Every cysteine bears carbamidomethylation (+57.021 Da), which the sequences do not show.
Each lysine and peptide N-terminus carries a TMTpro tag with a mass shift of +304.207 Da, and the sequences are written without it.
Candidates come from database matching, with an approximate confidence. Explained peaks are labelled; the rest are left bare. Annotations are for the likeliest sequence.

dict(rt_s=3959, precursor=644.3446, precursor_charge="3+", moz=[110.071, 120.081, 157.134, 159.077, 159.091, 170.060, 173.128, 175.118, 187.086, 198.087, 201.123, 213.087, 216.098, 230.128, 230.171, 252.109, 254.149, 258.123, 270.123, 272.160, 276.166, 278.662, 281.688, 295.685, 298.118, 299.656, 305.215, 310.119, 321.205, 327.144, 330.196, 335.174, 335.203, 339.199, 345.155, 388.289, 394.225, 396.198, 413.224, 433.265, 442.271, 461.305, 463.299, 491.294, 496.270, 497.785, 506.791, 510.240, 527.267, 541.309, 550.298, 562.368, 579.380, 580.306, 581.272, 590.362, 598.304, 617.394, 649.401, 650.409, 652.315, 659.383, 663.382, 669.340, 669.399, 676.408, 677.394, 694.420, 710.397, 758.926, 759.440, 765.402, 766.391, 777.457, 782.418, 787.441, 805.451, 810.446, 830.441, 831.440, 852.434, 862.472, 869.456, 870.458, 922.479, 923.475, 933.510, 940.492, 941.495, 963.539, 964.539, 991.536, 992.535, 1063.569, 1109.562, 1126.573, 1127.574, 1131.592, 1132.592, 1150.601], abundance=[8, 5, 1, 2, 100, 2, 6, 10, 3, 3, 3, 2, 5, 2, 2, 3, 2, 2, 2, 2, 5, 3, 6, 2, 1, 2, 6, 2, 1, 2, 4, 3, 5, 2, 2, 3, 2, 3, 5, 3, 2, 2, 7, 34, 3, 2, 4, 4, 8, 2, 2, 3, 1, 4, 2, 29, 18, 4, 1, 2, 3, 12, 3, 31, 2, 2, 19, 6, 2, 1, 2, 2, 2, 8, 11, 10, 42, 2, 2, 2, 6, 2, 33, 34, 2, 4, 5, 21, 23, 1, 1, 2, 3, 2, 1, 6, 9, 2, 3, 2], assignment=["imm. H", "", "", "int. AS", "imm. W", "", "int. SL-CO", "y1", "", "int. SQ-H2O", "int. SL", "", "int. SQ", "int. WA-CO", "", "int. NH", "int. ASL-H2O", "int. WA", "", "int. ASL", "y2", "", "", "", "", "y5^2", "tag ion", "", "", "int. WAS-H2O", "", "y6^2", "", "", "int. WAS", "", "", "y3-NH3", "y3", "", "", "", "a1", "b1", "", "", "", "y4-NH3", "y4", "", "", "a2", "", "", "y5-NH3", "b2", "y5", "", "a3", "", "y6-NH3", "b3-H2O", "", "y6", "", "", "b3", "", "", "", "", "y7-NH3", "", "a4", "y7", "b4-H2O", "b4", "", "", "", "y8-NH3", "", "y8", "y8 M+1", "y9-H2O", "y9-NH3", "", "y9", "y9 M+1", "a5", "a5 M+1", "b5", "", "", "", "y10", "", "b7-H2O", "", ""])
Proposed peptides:
* WVSQWASLAANHTR (0.99)
Elemental formula: C81[13C]7H132N24[15N]2O23; Mass error: -0.7 ppm; Explained intensity: 81%; Cleavages seen: 13 of 13; Precursor neutral mass: 1930.012 Da; Residues the ladder does not order: none
Probably mixed in: NMLFSGTNIAAGK/3 at m/z 644.70, with b2 550.30, y3 579.38, y4 650.41, b3 663.38, b4 810.45

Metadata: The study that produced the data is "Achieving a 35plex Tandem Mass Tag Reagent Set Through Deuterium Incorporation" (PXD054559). The biological source of the sample is Homo sapiens. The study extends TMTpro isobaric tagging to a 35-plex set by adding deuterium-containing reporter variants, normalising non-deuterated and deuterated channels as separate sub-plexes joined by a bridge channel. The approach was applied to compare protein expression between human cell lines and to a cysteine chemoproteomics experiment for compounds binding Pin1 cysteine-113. The sample: material: cells. Cleaved with trypsin. Method used for fragmentation: HCD.